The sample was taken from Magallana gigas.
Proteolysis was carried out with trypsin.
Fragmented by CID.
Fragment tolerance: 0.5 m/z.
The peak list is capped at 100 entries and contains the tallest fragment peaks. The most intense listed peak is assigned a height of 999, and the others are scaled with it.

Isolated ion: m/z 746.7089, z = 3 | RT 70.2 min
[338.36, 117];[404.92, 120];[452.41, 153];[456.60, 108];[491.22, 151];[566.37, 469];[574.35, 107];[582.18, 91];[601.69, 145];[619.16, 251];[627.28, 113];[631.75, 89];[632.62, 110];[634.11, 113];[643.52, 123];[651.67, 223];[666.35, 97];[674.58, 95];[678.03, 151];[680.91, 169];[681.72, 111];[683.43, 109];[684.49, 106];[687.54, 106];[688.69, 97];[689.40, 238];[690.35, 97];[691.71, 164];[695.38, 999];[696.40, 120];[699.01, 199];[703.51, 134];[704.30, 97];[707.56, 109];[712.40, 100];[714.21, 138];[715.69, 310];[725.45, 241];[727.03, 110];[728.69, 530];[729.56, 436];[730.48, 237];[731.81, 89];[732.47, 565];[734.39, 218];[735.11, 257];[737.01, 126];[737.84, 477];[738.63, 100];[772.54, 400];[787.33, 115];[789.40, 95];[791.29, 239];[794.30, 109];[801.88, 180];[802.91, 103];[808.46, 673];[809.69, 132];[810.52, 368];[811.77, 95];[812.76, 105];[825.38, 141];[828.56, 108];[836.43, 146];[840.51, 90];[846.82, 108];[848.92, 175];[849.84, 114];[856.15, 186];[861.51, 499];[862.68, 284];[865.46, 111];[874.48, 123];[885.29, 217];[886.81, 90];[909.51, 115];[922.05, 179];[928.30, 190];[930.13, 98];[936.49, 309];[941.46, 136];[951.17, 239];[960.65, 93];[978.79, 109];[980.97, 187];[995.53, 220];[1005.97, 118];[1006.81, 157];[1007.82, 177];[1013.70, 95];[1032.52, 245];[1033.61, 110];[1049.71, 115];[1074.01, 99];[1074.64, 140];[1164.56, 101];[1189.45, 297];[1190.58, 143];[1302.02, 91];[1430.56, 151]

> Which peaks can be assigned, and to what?
338.36 y(2) +YR; 452.41 y(3) +N; 566.37 y(4) +N; 695.38 y(5) +E; 808.46 y(6) +L; 404.92 y(6)^2+; 936.49 y(7) +Q; 1049.71 y(8) +L; 1164.56 y(9) +D; 632.62 y(10)^2+ +V; 689.40 y(11)^2+ +N; 810.52 y(13)^2+ +IE; 874.48 y(14)^2+ +Q; 491.22 b(4); 732.47 b(6) +QI; 861.51 b(7) +E; 1074.64 b(9) +NV; 715.69 b(12)^2+ +DLQ; 772.54 b(13)^2+ +L; 951.17 b(16)^2+ +ENN; 1032.52 b(17)^2+ or y(8)-NH3; 696.40 y(5) isotope; 862.68 b(7) isotope

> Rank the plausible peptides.
LYDVQIENVDLQLENNYR [0.99]

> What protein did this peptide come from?
ATP synthase subunit b (A0A8W8J0D1), residues 302 to 319; it is shared, with other genes numbering 8.

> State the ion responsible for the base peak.
The peak at m/z 695.38 is y(5): the last 5 residues (ENNYR), charge 1+.

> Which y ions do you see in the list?
y2, y3, y4, y5, y6, y7, y8, y9, y10, y11, y13 and y14.

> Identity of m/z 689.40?
The ion observed at m/z 689.40 is y(11)^2+. It represents the last 11 residues (NVDLQLENNYR), charge 2+.